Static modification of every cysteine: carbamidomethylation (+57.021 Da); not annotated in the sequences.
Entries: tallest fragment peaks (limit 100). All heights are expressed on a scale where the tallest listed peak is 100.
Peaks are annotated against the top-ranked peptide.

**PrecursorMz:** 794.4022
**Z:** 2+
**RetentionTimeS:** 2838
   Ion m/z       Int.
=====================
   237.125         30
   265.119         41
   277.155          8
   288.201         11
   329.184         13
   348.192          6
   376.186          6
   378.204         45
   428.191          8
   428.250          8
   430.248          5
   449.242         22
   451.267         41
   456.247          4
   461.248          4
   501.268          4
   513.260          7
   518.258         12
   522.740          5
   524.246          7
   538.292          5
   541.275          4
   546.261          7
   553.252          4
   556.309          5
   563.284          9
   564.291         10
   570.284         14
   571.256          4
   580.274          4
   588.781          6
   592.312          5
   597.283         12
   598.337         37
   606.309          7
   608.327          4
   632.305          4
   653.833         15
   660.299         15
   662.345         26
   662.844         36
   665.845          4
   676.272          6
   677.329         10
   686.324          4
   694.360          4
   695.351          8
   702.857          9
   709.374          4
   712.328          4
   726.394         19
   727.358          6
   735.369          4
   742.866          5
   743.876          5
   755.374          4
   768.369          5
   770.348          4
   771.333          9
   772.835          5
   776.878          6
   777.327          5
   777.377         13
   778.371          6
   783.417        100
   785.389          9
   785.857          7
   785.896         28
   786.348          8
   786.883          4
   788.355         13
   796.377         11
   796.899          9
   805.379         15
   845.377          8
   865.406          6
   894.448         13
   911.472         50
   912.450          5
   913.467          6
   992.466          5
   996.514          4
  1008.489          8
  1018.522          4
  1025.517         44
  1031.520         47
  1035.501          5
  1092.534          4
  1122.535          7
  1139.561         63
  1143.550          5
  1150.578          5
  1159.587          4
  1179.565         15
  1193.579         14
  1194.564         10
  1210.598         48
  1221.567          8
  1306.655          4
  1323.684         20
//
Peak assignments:
288.20: y2 +IR
451.27: y3 +Y
598.34: y4 +F
726.39: y5 +Q
783.42: y6 +G
911.47: y7 +Q
1025.52: y8 +N
513.26: y8++
1139.56: y9 +N
570.28: y9++
1210.60: y10 +A
1323.68: y11 +L
662.35: y11++
743.88: y12++ +Y
265.12: b2 +TY
378.20: b3 +L
449.24: b4 +A
563.28: b5 +N
677.33: b6 +N
805.38: b7 +Q
709.37: y5-NH3
894.45: y7-NH3
1008.49: y8-NH3
1122.54: y9-NH3
1193.58: y10-NH3
1306.66: y11-NH3
653.83: y11-NH3++
735.37: y12-NH3++
546.26: b5-NH3
660.30: b6-NH3
788.36: b7-NH3
845.38: b8-NH3
237.13: a2
785.39: prec-H2O++
277.16: internal YL
348.19: internal YLA
428.19: internal ANNQ
662.84: y11++ isotope
Hits:
* TYLANNQGQFYIR: 0.99
PTMs: none | Precursor mass error: +3.6 ppm | Backbone bonds with an ion: 11 of 12 | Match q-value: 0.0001 | Order not fixed by the main ion series: I12-R13

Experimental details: Species sampled: Adineta vaga. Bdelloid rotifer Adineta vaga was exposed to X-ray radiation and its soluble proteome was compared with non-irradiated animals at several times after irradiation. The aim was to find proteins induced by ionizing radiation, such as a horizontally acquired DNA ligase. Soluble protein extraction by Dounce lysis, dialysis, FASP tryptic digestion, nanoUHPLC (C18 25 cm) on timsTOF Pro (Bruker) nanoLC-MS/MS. Experimental condition: material: whole animal soluble protein extract. Proteins were digested with trypsin. Recorded on timsTOF Pro.